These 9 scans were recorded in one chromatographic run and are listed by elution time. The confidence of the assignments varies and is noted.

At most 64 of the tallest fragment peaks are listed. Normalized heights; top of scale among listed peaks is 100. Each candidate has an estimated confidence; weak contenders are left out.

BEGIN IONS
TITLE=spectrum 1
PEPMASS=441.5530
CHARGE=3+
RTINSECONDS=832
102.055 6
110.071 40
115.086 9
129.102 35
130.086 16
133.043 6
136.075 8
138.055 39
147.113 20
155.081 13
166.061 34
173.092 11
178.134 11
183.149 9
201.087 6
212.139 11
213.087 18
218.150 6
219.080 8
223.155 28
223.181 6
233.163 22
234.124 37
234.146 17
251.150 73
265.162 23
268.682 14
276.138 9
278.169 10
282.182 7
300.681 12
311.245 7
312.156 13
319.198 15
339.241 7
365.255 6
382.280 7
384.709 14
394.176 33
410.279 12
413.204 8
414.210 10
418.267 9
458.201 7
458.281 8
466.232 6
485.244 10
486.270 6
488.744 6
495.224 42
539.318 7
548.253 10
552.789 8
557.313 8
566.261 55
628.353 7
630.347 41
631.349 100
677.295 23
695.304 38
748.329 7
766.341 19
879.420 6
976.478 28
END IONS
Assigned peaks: y1 = 147.113, y2 = 234.146, y3 = 394.176, y4 = 495.224, y5 = 566.261, y6 = 695.304, y7 = 766.341, y8 = 879.420, y9 = 976.478, y9^2 = 488.744, y10^2 = 552.789, b2 = 219.080, b5 = 557.313, b6 = 628.353, y1-H2O = 129.102, y1-NH3 = 130.086, y5-H2O = 548.253, y6-H2O = 677.295, y7-H2O = 748.329, b2-CH4SO = 155.081, PLA internal = 282.182, KPL internal = 339.241, KPLA internal = 410.279, E immonium = 102.055, C(cam) immonium = 133.043
Candidate: AM(+15.99)KPLAEATC(+57.02)SK
ID confidence: 99%
Alternative assignments: none close
Mods: oxidation on M2 and carbamidomethylation on C10
Chemical formula: C54H95N15O19S2
Theoretical neutral mass: 1321.6370 Da
Share of listed intensity explained: 38%
Bond coverage: 10 of 11
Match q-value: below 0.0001
Source protein: AB hydrolase-1 domain-containing protein (KIW84_052192, A0A9D4WPN5)
Residues: 141-152
Observed mass: 1321.637 Da

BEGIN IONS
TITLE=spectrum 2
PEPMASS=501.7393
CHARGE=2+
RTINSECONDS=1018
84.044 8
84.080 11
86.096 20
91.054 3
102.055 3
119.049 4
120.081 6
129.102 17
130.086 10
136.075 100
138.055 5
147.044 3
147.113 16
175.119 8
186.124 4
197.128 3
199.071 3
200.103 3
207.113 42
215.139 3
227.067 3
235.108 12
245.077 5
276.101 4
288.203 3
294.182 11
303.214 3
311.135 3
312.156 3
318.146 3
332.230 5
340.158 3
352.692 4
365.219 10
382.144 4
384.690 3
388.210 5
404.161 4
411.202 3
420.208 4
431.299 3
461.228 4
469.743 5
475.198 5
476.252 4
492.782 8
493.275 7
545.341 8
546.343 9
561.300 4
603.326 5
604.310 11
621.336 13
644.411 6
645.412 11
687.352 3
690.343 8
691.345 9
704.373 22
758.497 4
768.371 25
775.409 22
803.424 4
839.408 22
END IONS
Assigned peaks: y1 = 147.113, y2 = 294.182, y3 = 365.219, y4 = 493.275, y5 = 621.336, y6 = 768.371, y6^2 = 384.690, y7 = 839.408, y7^2 = 420.208, b2 = 235.108, b3 = 382.144, y1-H2O = 129.102, y1-NH3 = 130.086, y4-NH3 = 476.252, y5-NH3 = 604.310, y6-CH4SO = 704.373, y6-CH4SO^2 = 352.692, y7-CH4SO = 775.409, y7-CH4SO^2 = 388.210, b3-CH4SO = 318.146, a2 = 207.113, p-CH4SO^2 = 469.743, QA internal = 200.103, M(+15.99)Q internal = 276.101, M(+15.99)QQ internal = 404.161, AM(+15.99)QQ internal = 475.198, Q-NH3 immonium = 84.044, K-NH3 immonium = 84.080, F immonium = 120.081, Y immonium = 136.075
Candidate: YAM(+15.99)QQAFK
ID confidence: 99%
Alternative assignments: none close
Mods: oxidation on M3
Chemical formula: C45H67N11O13S
Theoretical neutral mass: 1001.4641 Da
Share of listed intensity explained: 70%
Bond coverage: 7 of 7
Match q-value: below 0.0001
Observed mass: 1001.464 Da

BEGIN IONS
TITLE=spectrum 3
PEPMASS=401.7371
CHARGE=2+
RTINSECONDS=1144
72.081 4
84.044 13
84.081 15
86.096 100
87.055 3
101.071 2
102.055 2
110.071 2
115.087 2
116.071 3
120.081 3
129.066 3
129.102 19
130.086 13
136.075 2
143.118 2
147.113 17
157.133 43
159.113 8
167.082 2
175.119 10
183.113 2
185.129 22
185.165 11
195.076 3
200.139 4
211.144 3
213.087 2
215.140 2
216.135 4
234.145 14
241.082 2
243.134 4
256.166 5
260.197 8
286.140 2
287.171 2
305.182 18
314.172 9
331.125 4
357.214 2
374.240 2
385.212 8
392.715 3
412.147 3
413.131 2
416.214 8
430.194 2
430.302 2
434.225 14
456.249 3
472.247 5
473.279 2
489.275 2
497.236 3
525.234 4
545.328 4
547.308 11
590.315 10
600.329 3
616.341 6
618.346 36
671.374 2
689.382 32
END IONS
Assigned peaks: y1 = 147.113, y2 = 234.145, y3 = 305.182, y4 = 434.225, y5 = 547.308, y6 = 618.346, y7 = 689.382, b2 = 185.129, b3 = 256.166, y1-H2O = 129.102, y1-NH3 = 130.086, y2-H2O = 216.135, y3-H2O = 287.171, y4-H2O = 416.214, y6-H2O = 600.329, y7-H2O = 671.374, a2 = 157.133, LE-CO internal = 215.140, LE internal = 243.134, ALE internal = 314.172, AALE internal = 385.212, E-H2O immonium = 84.044, K-NH3 immonium = 84.081, L/I immonium = 86.096, E immonium = 102.055
Candidate: LAALEASK
ID confidence: 99%
Alternative assignments: none close
Mods: none
Chemical formula: C35H63N9O12
Theoretical neutral mass: 801.4596 Da
Share of listed intensity explained: 74%
Bond coverage: 7 of 7
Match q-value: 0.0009
Source protein: Lipoyl-binding domain-containing protein (KIW84_021018, A0A9D5B838)
Residues: 207-214
Observed mass: 801.460 Da

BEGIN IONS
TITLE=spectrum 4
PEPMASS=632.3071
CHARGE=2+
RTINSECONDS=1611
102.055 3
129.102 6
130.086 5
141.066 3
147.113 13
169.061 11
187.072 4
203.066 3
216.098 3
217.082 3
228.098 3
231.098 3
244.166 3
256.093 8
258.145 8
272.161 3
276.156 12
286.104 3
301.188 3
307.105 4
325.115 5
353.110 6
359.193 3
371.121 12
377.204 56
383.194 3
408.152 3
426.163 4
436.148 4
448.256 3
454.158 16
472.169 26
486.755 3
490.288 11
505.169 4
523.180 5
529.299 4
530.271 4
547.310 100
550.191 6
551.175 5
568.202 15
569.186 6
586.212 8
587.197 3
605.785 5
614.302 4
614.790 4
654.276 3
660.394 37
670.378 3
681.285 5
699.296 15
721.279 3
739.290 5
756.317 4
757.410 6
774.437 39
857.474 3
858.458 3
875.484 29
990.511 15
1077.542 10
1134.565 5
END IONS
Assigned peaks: y1 = 147.113, y2 = 276.156, y3 = 377.204, y4 = 490.288, y5 = 547.310, y6 = 660.394, y7 = 774.437, y8 = 875.484, y9 = 990.511, y10 = 1077.542, y11 = 1134.565, b2 = 187.072, y1-H2O = 129.102, y1-NH3 = 130.086, y2-H2O = 258.145, y3-H2O = 359.193, y5-H2O = 529.299, y7-NH3 = 757.410, y8-H2O = 857.474, y8-NH3 = 858.458, y9-H2O^2 = 486.755, y10-H2O^2 = 530.271, b2-H2O = 169.061, b3-H2O = 256.093, b4-H2O = 371.121, b5-H2O = 472.169, b6-H2O = 586.212, b6-NH3 = 587.197, b7-H2O = 699.296, b8-H2O = 756.317, a1 = 102.055, SD internal = 203.066, TN internal = 216.098, DT internal = 217.082, TE internal = 231.098, GIT internal = 272.161
Candidate: EGSDTNIGITEK
ID confidence: 99%
Alternative assignments: none close
Mods: none
Chemical formula: C51H86N14O23
Theoretical neutral mass: 1262.5990 Da
Share of listed intensity explained: 78%
Bond coverage: 11 of 11
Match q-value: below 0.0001
Source protein: Uncharacterized protein (KIW84_024643, A0A9D5B9M0)
Residues: 46-57
Observed mass: 1262.600 Da

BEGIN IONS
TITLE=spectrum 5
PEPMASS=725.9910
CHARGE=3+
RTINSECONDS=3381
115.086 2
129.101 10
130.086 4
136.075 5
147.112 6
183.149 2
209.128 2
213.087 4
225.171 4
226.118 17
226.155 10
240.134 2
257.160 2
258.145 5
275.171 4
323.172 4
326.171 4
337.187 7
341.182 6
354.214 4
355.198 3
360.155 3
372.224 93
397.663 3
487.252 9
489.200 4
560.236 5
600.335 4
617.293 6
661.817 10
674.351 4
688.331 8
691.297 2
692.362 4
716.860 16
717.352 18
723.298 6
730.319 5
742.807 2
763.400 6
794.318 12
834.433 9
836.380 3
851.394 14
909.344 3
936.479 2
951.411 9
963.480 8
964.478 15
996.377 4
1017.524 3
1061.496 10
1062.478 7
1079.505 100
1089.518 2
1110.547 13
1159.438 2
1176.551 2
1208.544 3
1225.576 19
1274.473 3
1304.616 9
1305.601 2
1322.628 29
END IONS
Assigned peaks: y1 = 147.112, y6 = 794.318, y6^2 = 397.663, y7 = 909.344, y8 = 996.377, y9 = 1159.438, y10 = 1274.473, y12^2 = 742.807, b2 = 258.145, b6 = 692.362, b9 = 1017.524, y1-H2O = 129.101, y1-NH3 = 130.086, y6-CH4SO = 730.319, b2-H2O = 240.134, b6-H2O = 674.351, Y immonium = 136.075
Candidate: EKSTFVPIDYSDPNC(+57.02)M(+15.99)EK
ID confidence: 90%
Alternative assignments: none close
Mods: carbamidomethylation on C15 and oxidation on M16
Chemical formula: C93H142N22O34S2
Theoretical neutral mass: 2174.9500 Da
Share of listed intensity explained: 13%
Bond coverage: 8 of 17
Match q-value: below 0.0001
Source protein: Acetyl-coenzyme A carboxylase carboxyl transferase subunit beta, chloroplastic (accD, P18823)
Residues: 205-222
Observed mass: 2174.951 Da
Likely co-fragmented peptide: KPDFEAYIDPQK, charge 2, m/z 725.86; its peaks: b2 = 226.155, y2 = 275.171, b3 = 341.182, y3 = 372.224, y4 = 487.252, y5 = 600.335, b5 = 617.293, b6 = 688.331, y6 = 763.400, y7 = 834.433, b7 = 851.394, y8 = 963.480, b8 = 964.478, b9 = 1079.505, y9 = 1110.547, b10 = 1176.551, y10 = 1225.576, b11 = 1304.616, y11 = 1322.628

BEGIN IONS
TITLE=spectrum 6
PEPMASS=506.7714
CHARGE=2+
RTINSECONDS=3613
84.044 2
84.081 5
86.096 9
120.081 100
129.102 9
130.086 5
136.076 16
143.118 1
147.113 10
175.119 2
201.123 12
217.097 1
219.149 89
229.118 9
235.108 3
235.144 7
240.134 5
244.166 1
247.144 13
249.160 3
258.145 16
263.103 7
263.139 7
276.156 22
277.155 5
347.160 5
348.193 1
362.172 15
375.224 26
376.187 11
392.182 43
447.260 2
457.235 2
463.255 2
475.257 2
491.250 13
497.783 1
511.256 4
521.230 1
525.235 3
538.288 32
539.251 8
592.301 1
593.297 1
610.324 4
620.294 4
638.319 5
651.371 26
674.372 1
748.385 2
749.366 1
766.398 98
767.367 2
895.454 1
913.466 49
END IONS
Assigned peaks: y1 = 147.113, y2 = 276.156, y3 = 375.224, y4 = 538.288, y5 = 651.371, y6 = 766.398, y7 = 913.466, y7^2 = 457.235, b2 = 247.144, b3 = 362.172, b4 = 475.257, b5 = 638.319, y1-H2O = 129.102, y1-NH3 = 130.086, y2-H2O = 258.145, y6-H2O = 748.385, y6-NH3 = 749.366, y7-H2O = 895.454, a2 = 219.149, a4 = 447.260, a5 = 610.324, DI-CO internal = 201.123, DI internal = 229.118, FD-CO internal = 235.108, YV-CO internal = 235.144, IY-CO internal = 249.160, FD internal = 263.103, YV internal = 263.139, IY internal = 277.155, FDI internal = 376.187, DIY internal = 392.182, DIYV internal = 491.250, FDIY internal = 539.251, E-H2O immonium = 84.044, K-NH3 immonium = 84.081, L/I immonium = 86.096, F immonium = 120.081, Y immonium = 136.076
Candidate: VFDIYVEK
ID confidence: 99%
Alternative assignments: none close
Mods: none
Chemical formula: C49H73N9O14
Theoretical neutral mass: 1011.5277 Da
Share of listed intensity explained: 95%
Bond coverage: 7 of 7
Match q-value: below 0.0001
Observed mass: 1011.528 Da

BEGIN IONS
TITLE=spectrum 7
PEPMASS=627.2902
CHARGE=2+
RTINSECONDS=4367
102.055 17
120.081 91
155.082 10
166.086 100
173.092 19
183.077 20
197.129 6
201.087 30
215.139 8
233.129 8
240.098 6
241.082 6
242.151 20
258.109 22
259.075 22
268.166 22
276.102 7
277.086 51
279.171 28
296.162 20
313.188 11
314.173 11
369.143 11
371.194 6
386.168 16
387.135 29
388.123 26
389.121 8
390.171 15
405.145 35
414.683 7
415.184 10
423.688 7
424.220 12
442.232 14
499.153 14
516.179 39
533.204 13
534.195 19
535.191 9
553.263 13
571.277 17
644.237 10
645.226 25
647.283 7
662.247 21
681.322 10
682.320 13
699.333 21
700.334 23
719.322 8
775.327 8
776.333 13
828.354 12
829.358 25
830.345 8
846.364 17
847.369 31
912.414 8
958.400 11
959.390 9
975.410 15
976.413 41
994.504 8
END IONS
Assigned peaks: y1 = 166.086, y2 = 279.171, b2 = 201.087, b3 = 314.173, b4 = 442.232, b5 = 571.277, b6 = 699.333, b7 = 846.364, b8 = 975.410, b2-H2O = 183.077, b3-H2O = 296.162, b4-H2O = 424.220, b5-H2O = 553.263, b6-H2O = 681.322, b7-H2O = 828.354, a1 = 102.055, a2 = 173.092, AIQ internal = 313.188, IQE internal = 371.194, QEQ internal = 386.168, EQM(+15.99)-H2O internal = 387.135, M(+15.99)EL internal = 390.171, EQM(+15.99) internal = 405.145, QEQM(+15.99) internal = 533.204, F immonium = 120.081
Candidate: EAIQEQM(+15.99)ELF
ID confidence: 99%
Alternative assignments: none close
Mods: oxidation on M7
Chemical formula: C54H84N12O20S
Theoretical neutral mass: 1252.5646 Da
Share of listed intensity explained: 49%
Bond coverage: 8 of 9
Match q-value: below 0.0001
Observed mass: 1252.566 Da

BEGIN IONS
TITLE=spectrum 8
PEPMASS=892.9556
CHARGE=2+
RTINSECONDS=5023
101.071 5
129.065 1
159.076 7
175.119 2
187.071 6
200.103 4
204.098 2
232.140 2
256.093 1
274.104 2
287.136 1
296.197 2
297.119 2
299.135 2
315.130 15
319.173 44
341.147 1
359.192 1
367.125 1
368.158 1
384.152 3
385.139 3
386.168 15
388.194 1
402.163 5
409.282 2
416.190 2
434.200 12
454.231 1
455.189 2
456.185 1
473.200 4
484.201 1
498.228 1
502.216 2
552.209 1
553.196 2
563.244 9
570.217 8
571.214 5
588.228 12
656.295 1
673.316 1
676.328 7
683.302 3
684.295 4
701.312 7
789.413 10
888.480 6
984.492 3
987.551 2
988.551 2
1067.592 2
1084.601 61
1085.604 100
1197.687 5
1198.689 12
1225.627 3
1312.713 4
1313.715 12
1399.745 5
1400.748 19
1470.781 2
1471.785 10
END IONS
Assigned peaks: y9 = 1085.604, y12 = 1470.781, b2 = 187.071, b3 = 315.130, y9-H2O = 1067.592, b3-H2O = 297.119, b6-NH3 = 683.302, a2 = 159.076, a3 = 287.136, EEQP internal = 484.201, Q immonium = 101.071
Candidate: GEQEKQEEQPKVEVK
ID confidence: 25%
Alternative assignments: none of these - 75%
Observed mass: 1783.897 Da

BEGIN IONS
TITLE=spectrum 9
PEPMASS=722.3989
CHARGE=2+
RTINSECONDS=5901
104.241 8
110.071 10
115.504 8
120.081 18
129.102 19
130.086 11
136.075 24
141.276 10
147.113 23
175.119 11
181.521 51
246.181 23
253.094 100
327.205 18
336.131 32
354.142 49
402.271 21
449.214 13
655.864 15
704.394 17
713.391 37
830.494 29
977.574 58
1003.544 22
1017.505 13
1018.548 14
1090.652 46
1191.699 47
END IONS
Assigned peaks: y1 = 147.113, y2 = 246.181, y4 = 402.271, y8 = 830.494, y9 = 977.574, y10 = 1090.652, y11 = 1191.699, b2 = 253.094, b3 = 354.142, y1-H2O = 129.102, y1-NH3 = 130.086, b3-H2O = 336.131, b4-H2O = 449.214, p-H2O^2 = 713.391, H immonium = 110.071, F immonium = 120.081
Candidate: DHTIFSLIDGVVK
ID confidence: 99%
Alternative assignments: none close
Mods: none
Chemical formula: C66H106N16O20
Theoretical neutral mass: 1442.7769 Da
Share of listed intensity explained: 72%
Bond coverage: 7 of 12
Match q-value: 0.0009
Source protein: Large ribosomal subunit protein bL27c (KIW84_056036, A0A9D5AM20)
Residues: 113-125
Observed mass: 1442.783 Da

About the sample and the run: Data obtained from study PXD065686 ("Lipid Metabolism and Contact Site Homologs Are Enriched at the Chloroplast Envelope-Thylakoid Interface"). Organism of origin: Lathyrus oleraceus. Conditions of this sample: material: chloroplast membrane fraction; extract: sucrose gradient membrane fraction, in-gel tryptic digest. Protease for the digest: trypsin. Tandem mass spectra were obtained on Orbitrap Eclipse.